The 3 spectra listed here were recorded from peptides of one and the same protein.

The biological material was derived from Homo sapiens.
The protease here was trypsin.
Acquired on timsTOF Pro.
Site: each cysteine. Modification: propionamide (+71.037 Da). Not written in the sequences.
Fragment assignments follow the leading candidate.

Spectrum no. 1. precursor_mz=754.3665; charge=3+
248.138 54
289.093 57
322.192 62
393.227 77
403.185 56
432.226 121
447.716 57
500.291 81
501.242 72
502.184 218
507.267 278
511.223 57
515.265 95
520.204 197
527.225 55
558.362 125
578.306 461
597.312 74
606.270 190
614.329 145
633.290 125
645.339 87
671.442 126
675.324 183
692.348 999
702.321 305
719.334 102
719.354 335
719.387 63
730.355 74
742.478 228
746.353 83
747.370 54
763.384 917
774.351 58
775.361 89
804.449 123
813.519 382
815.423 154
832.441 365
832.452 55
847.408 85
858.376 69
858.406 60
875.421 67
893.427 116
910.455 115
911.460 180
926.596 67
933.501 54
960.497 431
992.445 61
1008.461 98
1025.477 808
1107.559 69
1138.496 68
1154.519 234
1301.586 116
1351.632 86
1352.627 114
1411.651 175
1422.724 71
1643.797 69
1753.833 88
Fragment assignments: y2 322.192 | y3 393.227 | y4 507.267 | y5 578.306 | y6 692.348 | y7 763.384 | y8 910.455 | y9 1025.477 | y10 1154.519 | y11 1301.586 | b4 432.226 | b5 606.270 | b6 719.354 | b7 832.441 | b8 960.497 | b9 1107.559 | b11 1351.632 | y6-NH3 675.324 | y7-NH3 746.353 | y8-NH3 893.427 | y9-NH3 1008.461 | y12-H2O 1411.651 | b6-NH3 702.321 | b7-NH3 815.423 | a7 804.449 | int INCL 515.265 | int QFED 520.204 | b11 iso1 1352.627
Rank 1: FGINCLIQFEDFANANAFR (prob. 0.99)

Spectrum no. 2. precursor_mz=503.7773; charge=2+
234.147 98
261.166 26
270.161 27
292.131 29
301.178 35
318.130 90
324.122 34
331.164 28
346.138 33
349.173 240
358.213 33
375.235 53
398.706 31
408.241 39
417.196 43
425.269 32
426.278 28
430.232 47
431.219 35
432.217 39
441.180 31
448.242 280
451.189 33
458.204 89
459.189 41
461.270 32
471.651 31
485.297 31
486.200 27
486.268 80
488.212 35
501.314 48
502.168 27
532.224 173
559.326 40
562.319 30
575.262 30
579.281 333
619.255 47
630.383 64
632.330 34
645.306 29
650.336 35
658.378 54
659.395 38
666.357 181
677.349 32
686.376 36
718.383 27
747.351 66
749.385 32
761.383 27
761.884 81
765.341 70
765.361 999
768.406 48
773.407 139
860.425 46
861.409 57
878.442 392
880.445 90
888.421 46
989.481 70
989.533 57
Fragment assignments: y2 234.147 | y3 349.173 | y4 448.242 | y5 579.281 | y6 765.361 | y7 878.442 | b5 658.378 | b6 773.407 | b7 860.425 | y3-H2O 331.164 | y4-H2O 430.232 | y4-NH3 431.219 | y6-H2O 747.351 | y7-NH3 861.409 | a5 630.383 | int WM 318.130 | int WMV 417.196 | int WMVD 532.224
Rank 1: KIWMVDSK (prob. 0.99)

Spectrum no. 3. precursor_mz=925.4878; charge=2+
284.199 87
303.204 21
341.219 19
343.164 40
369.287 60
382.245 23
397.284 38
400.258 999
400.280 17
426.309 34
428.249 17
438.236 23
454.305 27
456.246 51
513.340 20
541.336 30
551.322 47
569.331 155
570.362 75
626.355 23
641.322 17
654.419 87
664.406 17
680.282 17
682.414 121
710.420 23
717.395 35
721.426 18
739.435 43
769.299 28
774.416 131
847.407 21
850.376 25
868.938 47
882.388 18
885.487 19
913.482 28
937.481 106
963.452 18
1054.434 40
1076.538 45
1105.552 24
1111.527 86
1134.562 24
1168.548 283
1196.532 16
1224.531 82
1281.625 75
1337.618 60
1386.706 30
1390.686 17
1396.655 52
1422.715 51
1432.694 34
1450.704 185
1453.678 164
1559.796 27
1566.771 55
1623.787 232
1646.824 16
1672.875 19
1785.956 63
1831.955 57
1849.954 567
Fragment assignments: y3 303.204 | y4 400.258 | y5 513.340 | y6 570.362 | y7 717.395 | y8 774.416 | y9 937.481 | y10 1111.527 | y11 1168.548 | y12 1281.625 | y12^2 641.322 | y13 1396.655 | y14 1453.678 | y15 1566.771 | y16 1623.787 | y17^2 868.938 | b3 284.199 | b4 397.284 | b5 454.305 | b6 569.331 | b7 682.414 | b8 739.435 | b9 913.482 | b10 1076.538 | b13 1337.618 | b14 1450.704 | b16 1646.824 | y4-H2O 382.245 | y8-CH4SO 710.420 | y16-CH4SO 1559.796 | y17-CH4SO 1672.875 | b6-H2O 551.322 | b7-H2O 664.406 | b8-H2O 721.426 | b14-CH4SO 1386.706 | b14-H2O 1432.694 | a4 369.287 | a5 426.309 | a6 541.336 | a7 654.419 | a9 885.487 | a14 1422.715 | p 1849.954 | int LGLG 341.219 | int GLGD 343.164
Rank 1: ILGLGDLGCYGM(+15.99)GIPVGK (prob. 0.99)

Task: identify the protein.
NADP-dependent malic enzyme, mitochondrial (ME3, Q16798).

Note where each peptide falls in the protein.
ILGLGDLGCYGMGIPVGK (191-208), FGINCLIQFEDFANANAFR (271-289), KIWMVDSK (365-372).

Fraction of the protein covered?
45 of 604 residues, which is 7%.